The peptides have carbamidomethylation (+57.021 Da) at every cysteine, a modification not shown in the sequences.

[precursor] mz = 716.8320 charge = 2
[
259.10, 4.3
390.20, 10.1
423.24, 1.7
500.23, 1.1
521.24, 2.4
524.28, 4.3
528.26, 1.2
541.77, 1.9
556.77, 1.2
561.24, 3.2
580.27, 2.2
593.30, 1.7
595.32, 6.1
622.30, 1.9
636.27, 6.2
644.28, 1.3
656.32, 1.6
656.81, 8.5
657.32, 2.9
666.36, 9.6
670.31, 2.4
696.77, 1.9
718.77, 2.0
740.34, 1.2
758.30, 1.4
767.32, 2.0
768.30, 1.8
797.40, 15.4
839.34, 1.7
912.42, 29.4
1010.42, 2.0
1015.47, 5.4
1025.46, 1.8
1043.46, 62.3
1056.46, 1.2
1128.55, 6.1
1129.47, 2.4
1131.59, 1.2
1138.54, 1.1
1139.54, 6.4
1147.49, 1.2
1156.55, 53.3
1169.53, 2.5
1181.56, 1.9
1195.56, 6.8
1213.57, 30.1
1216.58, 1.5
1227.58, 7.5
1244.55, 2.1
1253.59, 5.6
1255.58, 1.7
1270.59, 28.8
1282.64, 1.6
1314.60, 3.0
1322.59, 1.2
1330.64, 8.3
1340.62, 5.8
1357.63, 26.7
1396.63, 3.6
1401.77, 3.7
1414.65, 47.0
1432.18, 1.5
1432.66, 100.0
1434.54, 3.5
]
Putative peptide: TAIHTAAMDMLGGSG
Conf.: high, 99%
Precursor error: +0.6 ppm
Matched intensity: 74%
Bond coverage: 12 of 14
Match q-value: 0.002
Cleavage: one end was not made by the enzyme
Order not fixed by the main ion series: T1-I3
What each peak is: 390.20 y(5), 521.24 y(6), 636.27 y(7), 767.32 y(8), 1010.42 y(11), 1147.49 y(12), 423.24 b(4), 524.28 b(5), 595.32 b(6), 666.36 b(7), 797.40 b(8), 912.42 b(9), 1043.46 b(10), 1156.55 b(11), 1213.57 b(12), 1270.59 b(13), 1357.63 b(14), 259.10 y(4)-H2O, 1129.47 y(12)-H2O, 1025.46 b(10)-H2O, 1138.54 b(11)-H2O, 1195.56 b(12)-H2O, 670.31 b(14)-H2O++, 1015.47 a(10), 1128.55 a(11), 1432.66 p

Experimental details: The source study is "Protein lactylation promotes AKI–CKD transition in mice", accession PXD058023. The biological source of the sample is Mus musculus. Experimental condition: material: kidney. Enzyme: trypsin. Acquisition instrument: timsTOF Pro. Processing: isotope clusters collapsed and converted to charge 1; other peaks left as measured.